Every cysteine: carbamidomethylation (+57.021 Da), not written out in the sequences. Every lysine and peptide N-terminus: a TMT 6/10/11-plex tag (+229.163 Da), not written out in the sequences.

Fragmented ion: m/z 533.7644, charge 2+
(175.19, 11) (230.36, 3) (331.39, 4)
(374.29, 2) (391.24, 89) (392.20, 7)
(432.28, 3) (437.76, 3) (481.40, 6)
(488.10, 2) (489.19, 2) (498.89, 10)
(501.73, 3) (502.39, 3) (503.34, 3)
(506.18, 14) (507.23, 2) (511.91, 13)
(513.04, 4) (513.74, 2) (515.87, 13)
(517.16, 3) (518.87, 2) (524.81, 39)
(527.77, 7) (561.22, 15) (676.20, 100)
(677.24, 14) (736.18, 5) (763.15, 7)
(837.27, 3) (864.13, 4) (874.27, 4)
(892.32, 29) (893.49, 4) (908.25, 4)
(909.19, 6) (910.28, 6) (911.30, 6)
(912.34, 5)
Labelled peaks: 175.19: y1, 391.24: y3, 392.20: y3+i, 432.28: b2, 488.10: y4-H2O, 489.19: y4-NH3, 506.18: y4, 507.23: y4+i, 524.81: parent-H2O(2+), 561.22: b3, 676.20: b4, 677.24: b4+i, 736.18: y6, 763.15: b5, 874.27: b6-H2O, 892.32: b6, 893.49: b6+i
Peptide call: TTEDSER, near certain
Calculated mass: 1065.5141 Da
Intensity explained: 75%
Bond coverage: 6 of 6
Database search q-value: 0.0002
Source protein: Ubiquitin-protein ligase E3B (Ube3b, Q9ES34)
Residues: 89-95
Protein's organism: Mus musculus
Residues the ladder does not order: none

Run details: Sample source (organism): Mus musculus. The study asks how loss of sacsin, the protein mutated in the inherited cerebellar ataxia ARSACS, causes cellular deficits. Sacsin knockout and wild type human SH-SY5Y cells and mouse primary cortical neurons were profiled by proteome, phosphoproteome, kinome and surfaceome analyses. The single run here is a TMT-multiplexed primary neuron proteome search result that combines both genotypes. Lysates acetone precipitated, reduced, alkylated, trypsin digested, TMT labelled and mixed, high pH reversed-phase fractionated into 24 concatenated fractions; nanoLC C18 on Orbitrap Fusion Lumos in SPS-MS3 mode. Proteins were digested with trypsin. Fragmentation was done with CID. Fragment m/z values are accurate only to about 0.5.